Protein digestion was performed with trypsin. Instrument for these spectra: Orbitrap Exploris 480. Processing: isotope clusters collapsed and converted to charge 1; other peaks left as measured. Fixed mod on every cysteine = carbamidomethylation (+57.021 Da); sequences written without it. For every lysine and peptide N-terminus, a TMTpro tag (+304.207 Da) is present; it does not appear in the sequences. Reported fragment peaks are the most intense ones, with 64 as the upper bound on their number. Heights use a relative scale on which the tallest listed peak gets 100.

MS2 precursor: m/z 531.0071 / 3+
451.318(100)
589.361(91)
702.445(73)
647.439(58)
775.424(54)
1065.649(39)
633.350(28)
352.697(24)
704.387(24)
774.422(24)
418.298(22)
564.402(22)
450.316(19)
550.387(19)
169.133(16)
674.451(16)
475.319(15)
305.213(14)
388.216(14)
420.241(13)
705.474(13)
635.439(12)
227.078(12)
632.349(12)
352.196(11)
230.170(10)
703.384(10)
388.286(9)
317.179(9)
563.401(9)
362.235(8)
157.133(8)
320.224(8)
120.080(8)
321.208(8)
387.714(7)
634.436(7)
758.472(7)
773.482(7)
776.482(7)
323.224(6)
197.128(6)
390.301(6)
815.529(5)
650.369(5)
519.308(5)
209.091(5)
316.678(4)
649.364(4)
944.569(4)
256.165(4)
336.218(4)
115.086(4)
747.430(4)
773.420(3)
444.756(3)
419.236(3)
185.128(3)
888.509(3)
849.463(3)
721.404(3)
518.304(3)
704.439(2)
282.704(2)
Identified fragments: internal PV-CO at 169.133; internal PV at 197.128; whole tag at 305.213; b1 at 362.235; y1 at 451.318; b2 at 475.319; y2 at 550.387; b3 at 589.361; y3 at 647.439; a4 at 674.451; b4 at 702.445; y4-H2O at 758.472; y4 at 776.482; b5 at 815.529; b6 at 944.569
Putative peptide: GINLIEPVK
P(correct): 0.99
PTMs: only the fixed ones; Precursor error: -0.4 ppm; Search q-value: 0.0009